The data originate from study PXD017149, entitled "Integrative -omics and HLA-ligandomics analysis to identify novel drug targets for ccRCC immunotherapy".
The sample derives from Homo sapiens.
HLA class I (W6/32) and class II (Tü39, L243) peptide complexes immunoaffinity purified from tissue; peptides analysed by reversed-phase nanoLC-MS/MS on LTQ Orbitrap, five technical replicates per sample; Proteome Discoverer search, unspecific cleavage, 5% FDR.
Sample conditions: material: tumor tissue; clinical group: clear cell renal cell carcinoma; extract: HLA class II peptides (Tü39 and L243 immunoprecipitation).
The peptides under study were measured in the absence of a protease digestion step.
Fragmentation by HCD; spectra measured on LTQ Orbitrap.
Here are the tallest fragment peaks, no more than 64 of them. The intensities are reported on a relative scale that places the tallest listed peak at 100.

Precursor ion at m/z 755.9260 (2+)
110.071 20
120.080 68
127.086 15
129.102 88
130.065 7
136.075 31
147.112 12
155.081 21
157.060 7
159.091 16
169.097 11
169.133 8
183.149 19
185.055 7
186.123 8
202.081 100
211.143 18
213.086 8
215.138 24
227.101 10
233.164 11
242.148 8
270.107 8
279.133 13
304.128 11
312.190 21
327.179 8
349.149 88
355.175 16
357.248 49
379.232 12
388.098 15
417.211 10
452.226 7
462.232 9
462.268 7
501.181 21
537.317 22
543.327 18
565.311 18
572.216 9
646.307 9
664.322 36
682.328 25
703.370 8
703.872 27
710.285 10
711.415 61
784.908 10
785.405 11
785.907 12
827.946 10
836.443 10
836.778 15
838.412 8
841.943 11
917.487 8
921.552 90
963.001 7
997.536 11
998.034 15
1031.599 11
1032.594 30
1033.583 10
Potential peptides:
* SNFLQPLPAWPIK, 99%
Modified residues: none
Molecular formula: C74H111N17O17
Calculated mass: 1509.8344 Da
Explained intensity: 54%
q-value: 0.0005
Source protein: Lysosomal Pro-X carboxypeptidase (PRCP, P42785)
Position in protein: 295-307
Precursor neutral mass: 1509.837 Da
Peak annotations:
110.071 20 n/a
120.080 68 F immonium
127.086 15 n/a
129.102 88 y1-H2O
130.065 7 n/a
136.075 31 n/a
147.112 12 y1
155.081 21 n/a
157.060 7 n/a
159.091 16 W immonium
169.097 11 PA internal
169.133 8 n/a
183.149 19 PL-CO internal
185.055 7 b2-NH3
186.123 8 n/a
202.081 100 b2
211.143 18 PL internal
213.086 8 n/a
215.138 24 n/a
227.101 10 n/a
233.164 11 n/a
242.148 8 LQ internal
270.107 8 n/a
279.133 13 n/a
304.128 11 n/a
312.190 21 n/a
327.179 8 n/a
349.149 88 b3
355.175 16 PAW internal
357.248 49 y3
379.232 12 PLPA internal
388.098 15 n/a
417.211 10 n/a
452.226 7 PAWP internal
462.232 9 b4
462.268 7 n/a
501.181 21 n/a
537.317 22 n/a
543.327 18 y4
565.311 18 PLPAW internal
572.216 9 n/a
646.307 9 n/a
664.322 36 n/a
682.328 25 n/a
703.370 8 n/a
703.872 27 n/a
710.285 10 n/a
711.415 61 y6
784.908 10 n/a
785.405 11 n/a
785.907 12 n/a
827.946 10 n/a
836.443 10 n/a
836.778 15 n/a
838.412 8 n/a
841.943 11 n/a
917.487 8 n/a
921.552 90 y8
963.001 7 n/a
997.536 11 n/a
998.034 15 n/a
1031.599 11 n/a
1032.594 30 n/a
1033.583 10 n/a